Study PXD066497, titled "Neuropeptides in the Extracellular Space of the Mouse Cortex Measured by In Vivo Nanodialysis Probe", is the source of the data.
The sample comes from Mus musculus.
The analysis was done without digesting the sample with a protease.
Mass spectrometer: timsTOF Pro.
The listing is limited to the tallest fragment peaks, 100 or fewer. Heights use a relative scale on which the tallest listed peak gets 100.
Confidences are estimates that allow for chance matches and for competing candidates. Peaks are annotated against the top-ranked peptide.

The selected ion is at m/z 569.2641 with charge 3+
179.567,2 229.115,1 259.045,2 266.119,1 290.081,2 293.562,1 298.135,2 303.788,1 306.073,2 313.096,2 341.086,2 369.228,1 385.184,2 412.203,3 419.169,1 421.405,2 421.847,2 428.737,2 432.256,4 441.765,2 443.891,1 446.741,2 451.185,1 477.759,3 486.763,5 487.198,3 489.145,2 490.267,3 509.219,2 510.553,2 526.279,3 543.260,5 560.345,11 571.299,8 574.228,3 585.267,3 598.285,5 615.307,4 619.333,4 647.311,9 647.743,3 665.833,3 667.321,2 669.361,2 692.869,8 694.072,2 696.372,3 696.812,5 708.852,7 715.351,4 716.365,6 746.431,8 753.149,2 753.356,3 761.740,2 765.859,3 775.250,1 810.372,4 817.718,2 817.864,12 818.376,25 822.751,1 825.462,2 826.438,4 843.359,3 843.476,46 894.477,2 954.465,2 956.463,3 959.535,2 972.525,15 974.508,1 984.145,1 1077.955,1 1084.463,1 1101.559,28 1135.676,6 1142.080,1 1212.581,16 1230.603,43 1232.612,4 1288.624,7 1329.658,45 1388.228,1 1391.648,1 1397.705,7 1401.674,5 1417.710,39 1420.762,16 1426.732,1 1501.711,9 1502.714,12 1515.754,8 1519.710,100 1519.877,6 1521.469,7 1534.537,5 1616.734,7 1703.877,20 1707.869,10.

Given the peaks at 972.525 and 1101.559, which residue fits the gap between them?
A gap of 129.034 fits glutamate (E), residue mass 129.043.

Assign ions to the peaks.
y3 +REK = 432.26, y4 +K = 560.35, y5 +W = 746.43, y6 +P = 843.48, y7 +E = 972.53, y7++ = 486.76, y8 +E = 1101.56, y9 +E = 1230.60, y10 +V = 1329.66, y11++ +S = 708.85, y12 +C = 1519.71, y13++ +D = 817.86, b3 +ADC = 290.08, y6-H2O = 825.46, y6-NH3 = 826.44, y7-H2O++ = 477.76, y9-H2O = 1212.58, y12-H2O = 1501.71, y12-NH3 = 1502.71, y13-H2O = 1616.73, internal-VE = 229.12, internal-DCS = 306.07, internal-VEEE = 487.20

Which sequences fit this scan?
ADCSVEEEPWKREK (99%)

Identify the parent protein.
Excitatory amino acid transporter 2 (Slc1a2, P43006), residues 559 to 572.

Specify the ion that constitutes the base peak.
m/z 1519.710 corresponds to y12, i.e. the last 12 residues (CSVEEEPWKREK), charge 1+.

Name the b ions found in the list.
b3.